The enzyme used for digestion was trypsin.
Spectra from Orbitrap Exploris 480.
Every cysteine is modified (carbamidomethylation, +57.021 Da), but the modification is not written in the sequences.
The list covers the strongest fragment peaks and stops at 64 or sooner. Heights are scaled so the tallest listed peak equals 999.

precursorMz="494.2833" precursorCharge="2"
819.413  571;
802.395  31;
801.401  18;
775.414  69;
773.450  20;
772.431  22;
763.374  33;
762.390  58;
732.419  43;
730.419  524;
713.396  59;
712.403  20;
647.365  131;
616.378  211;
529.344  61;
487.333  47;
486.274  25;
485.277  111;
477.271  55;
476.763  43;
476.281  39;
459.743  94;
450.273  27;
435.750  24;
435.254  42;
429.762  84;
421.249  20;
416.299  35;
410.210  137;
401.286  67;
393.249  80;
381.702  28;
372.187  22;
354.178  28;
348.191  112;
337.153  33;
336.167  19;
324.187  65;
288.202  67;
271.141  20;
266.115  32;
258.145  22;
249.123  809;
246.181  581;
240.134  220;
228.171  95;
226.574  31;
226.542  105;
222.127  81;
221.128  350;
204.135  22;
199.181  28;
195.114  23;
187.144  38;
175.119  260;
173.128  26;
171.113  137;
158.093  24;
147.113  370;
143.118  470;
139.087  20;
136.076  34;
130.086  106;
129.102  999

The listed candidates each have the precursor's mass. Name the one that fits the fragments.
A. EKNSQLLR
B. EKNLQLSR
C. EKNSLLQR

A

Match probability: 99%
Peaks accounted for: 158.093 is y1-NH3, 175.119 is y1, 240.134 is b2-H2O, 258.145 is b2, 288.202 is y2, 354.178 is b3-H2O, 372.187 is b3, 401.286 is y3, 421.249 is y7-NH3^2, 429.762 is y7^2, 485.277 is parent-H2O^2, 529.344 is y4, 616.378 is y5, 712.403 is y6-H2O, 713.396 is y6-NH3, 730.419 is y6